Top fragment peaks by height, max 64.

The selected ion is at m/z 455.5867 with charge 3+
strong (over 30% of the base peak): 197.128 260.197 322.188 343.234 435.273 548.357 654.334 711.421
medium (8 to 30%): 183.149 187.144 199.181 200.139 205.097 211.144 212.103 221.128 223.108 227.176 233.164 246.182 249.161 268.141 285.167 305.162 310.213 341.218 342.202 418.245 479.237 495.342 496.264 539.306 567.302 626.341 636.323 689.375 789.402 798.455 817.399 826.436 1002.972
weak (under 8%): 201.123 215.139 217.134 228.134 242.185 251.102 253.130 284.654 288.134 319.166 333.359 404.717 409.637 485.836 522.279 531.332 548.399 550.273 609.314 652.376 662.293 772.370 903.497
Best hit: QRPNASYLLFR [0.99]
Formula: C62H97N19O16; Error: +1.6 ppm; Explained intensity: 60%; Backbone bonds with an ion: 7 of 10; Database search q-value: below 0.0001; Order not fixed by the main ion series: Q1-R2, P3-N4, F10-R11
Fragment assignments: 199.18 [int LL-CO], 212.10 [int PN], 223.11 [int SY-CO], 227.18 [int LL], 251.10 [int SY], 268.14 [b(2)-NH3], 285.17 [b(2)], 305.16 [y(2)-NH3], 322.19 [y(2)], 418.25 [y(3)-NH3], 435.27 [y(3)], 479.24 [b(4)-NH3], 496.26 [b(4)], 531.33 [y(4)-NH3], 539.31 [a(5)], 548.36 [y(4)], 550.27 [b(5)-NH3], 567.30 [b(5)], 626.34 [a(6)], 636.32 [b(6)-H2O], 654.33 [b(6)], 711.42 [y(5)], 789.40 [a(7)], 798.46 [y(6)], 817.40 [b(7)]

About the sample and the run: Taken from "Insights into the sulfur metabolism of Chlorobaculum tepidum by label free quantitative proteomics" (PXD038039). The sample under study is from Chlorobaculum tepidum TLS. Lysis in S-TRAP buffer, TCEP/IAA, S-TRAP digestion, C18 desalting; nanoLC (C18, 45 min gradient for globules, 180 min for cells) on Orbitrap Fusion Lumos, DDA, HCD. The sample: material: whole cell lysate; time: 40 hours post incubation. Digested with trypsin. Fragmentation was carried out by HCD.